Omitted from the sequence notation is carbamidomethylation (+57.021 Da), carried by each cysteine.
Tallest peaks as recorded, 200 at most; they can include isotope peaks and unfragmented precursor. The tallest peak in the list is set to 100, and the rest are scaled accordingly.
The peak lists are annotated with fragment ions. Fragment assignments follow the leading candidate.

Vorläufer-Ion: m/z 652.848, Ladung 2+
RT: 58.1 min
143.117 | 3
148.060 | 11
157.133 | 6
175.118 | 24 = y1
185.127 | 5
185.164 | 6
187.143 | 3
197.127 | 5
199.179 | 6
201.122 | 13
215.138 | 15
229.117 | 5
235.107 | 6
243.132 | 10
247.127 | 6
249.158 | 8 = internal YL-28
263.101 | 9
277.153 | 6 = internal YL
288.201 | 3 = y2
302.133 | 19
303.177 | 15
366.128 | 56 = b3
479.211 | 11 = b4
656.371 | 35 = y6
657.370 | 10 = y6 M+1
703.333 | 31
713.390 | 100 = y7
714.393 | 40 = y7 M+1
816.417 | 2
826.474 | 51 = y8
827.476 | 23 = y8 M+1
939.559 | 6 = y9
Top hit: SDYLLGPGDVLR (prob. 0.99)
Formula: C58H93N15O19; Explained intensity: 68%; Bond coverage: 6 of 11; Residues whose order the peaks leave open: S1-Y3, P7-V10

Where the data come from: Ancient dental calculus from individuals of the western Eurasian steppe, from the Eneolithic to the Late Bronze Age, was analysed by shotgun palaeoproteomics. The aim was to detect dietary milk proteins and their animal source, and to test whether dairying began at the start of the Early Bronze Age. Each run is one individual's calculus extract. Calculus decalcified in EDTA; proteins digested with trypsin by filter-aided sample preparation or SP3; C18 StageTip cleanup; nanoLC-MS/MS on a C18 HSS T3 column, data-dependent HCD on a Q Exactive HF or a Q Exactive. The sample: organism: Homo sapiens; material: dental calculus (ancient). Protease: trypsin. What were the spectra measured on? Q Exactive HF.